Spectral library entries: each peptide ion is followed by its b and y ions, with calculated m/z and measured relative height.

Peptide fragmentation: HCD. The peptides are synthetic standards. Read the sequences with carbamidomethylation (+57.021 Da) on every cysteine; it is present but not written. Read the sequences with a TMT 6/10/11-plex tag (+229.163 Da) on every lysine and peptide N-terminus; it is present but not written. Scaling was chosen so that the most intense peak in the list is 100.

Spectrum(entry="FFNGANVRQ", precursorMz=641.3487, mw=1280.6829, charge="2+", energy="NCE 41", masses=[880.451, 695.371, 766.409, 377.239, 905.459, 524.307, 147.076, 638.350, 979.520, 644.347, 758.390, 303.178, 516.289, 587.326], heights=[100, 87, 74, 63, 41, 39, 37, 33, 25, 24, 20, 12, 10, 7], annotation=["b6", "b4", "b5", "b1", "y8", "b2", "y1", "b3", "b7", "y6", "y7", "y2", "y4", "y5"])

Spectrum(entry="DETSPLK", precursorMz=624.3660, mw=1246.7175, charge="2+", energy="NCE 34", masses=[586.413, 376.276, 345.197, 662.319, 474.240, 575.287, 673.445, 774.492, 872.456, 903.535, 489.360, 759.372], heights=[100, 97, 78, 63, 60, 40, 40, 29, 23, 23, 9, 5], annotation=["y3", "y1", "b1", "b4", "b2", "b3", "y4", "y5", "b6", "y6", "y2", "b5"])

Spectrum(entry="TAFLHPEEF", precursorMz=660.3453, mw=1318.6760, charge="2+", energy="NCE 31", masses=[662.407, 799.466, 549.323, 521.224, 400.237, 513.284, 577.806, 166.086, 402.255, 295.129, 331.218, 424.171, 448.763, 658.283], heights=[100, 71, 40, 38, 22, 22, 21, 13, 6, 5, 2, 2, 2, 2], annotation=["b4", "b5", "b3", "y4", "b5^2+", "b7^2+", "b8^2+", "y1", "b2", "y2", "b1", "y3", "b6^2+", "y5"])

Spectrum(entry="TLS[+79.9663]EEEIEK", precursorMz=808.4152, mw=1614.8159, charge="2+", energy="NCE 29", masses=[376.276, 331.218, 444.302, 505.318, 618.402, 747.445, 876.488, 1005.530, 869.385, 998.428, 1240.555, 1111.512, 1172.529, 740.343, 611.300], heights=[100, 80, 61, 54, 51, 41, 33, 32, 8, 8, 8, 7, 7, 4, 3], annotation=["y1", "b1", "b2", "y2", "y3", "y4", "y5", "y6", "b5", "b6", "b8", "b7", "y7", "b4", "b3"])

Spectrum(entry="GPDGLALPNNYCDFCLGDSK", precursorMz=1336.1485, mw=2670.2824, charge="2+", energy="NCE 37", masses=[740.414, 499.271, 463.308, 853.498, 669.377, 635.356, 556.293, 1055.539, 376.276, 908.471, 287.192, 748.440, 578.335, 1170.566, 1330.597, 1178.637, 1064.594, 1818.799, 384.244, 1493.660], heights=[100, 97, 76, 63, 42, 24, 21, 19, 16, 16, 15, 12, 8, 5, 5, 4, 3, 3, 2, 2], annotation=["b6", "b3", "y2", "b7", "b5", "y4", "b4", "y7", "y1", "y6", "b1", "y5", "y3", "y8", "y9", "b10", "b9", "y13", "b2", "y10"])

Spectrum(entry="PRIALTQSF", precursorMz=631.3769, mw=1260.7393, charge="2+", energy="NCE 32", masses=[505.321, 548.837, 253.118, 881.577, 1009.636, 166.086, 780.529, 441.292, 390.768, 667.445, 334.226, 1096.668, 596.408, 381.177, 482.225], heights=[100, 80, 31, 28, 28, 26, 24, 23, 16, 13, 7, 7, 6, 5, 2], annotation=["b7^2+", "b8^2+", "y2", "b6", "b7", "y1", "b5", "b6^2+", "b5^2+", "b4", "b4^2+", "b8", "b3", "y3", "y4"])

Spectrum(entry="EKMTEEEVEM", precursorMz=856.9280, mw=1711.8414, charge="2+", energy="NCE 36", masses=[668.347, 603.826, 717.881, 539.304, 782.402, 150.058, 359.213, 1335.687, 1206.644, 716.471, 1077.601, 279.101, 847.511], heights=[100, 42, 19, 17, 12, 4, 4, 4, 3, 2, 2, 1, 1], annotation=["b7^2+", "b6^2+", "b8^2+", "b5^2+", "b9^2+", "y1", "b1", "b7", "b6", "b2", "b5", "y2", "b3"])

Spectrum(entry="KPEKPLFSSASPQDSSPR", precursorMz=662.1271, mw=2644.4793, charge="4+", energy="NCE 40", masses=[446.236, 786.374, 689.321, 561.263, 587.428, 568.022, 294.218, 539.011, 393.691, 460.978, 851.529, 873.406, 510.000, 585.894, 272.172, 764.497, 808.013, 591.701, 175.119, 690.963, 1118.507, 887.048, 407.265, 620.711, 930.564, 1031.475, 359.204, 944.443, 1030.036, 1265.576, 390.932, 813.523, 1475.713, 423.283, 634.421, 824.463, 437.207, 734.091, 1170.781, 1187.665, 1378.660, 345.164], heights=[100, 78, 48, 45, 40, 38, 30, 28, 27, 24, 23, 22, 20, 20, 19, 19, 19, 18, 16, 16, 15, 14, 13, 13, 13, 12, 11, 11, 10, 9, 8, 8, 8, 5, 3, 3, 2, 2, 2, 2, 2, 1], annotation=["y4", "y7", "y6", "y5", "b1", "b9^3+", "b1^2+", "b8^3+", "y7^2+", "b6^3+", "b9^2+", "y8", "b7^3+", "b4^2+", "y2", "b7^2+", "b8^2+", "b10^3+", "y1", "b6^2+", "y11", "b10^2+", "b3^2+", "b11^3+", "b11^2+", "y10", "y3", "y9", "y17^2+", "y12", "b4^3+", "b3", "y14", "b5^3+", "b5^2+", "b17^3+", "y8^2+", "b14^3+", "b4", "b16^2+", "y13", "y6^2+"])

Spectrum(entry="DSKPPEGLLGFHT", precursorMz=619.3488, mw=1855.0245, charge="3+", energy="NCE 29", masses=[726.927, 800.461, 257.124, 641.874, 698.416, 585.332, 556.821, 395.247, 345.197, 461.214, 443.774, 404.193, 756.425, 789.487, 744.404, 1067.552, 534.280], heights=[100, 71, 45, 43, 28, 20, 16, 15, 9, 6, 4, 3, 3, 3, 2, 2, 1], annotation=["b10^2+", "b11^2+", "y2", "b8^2+", "b9^2+", "b7^2+", "b6^2+", "b3^2+", "b1", "y4", "b4^2+", "y3", "y12^2+", "b3", "y7", "y10", "y10^2+"])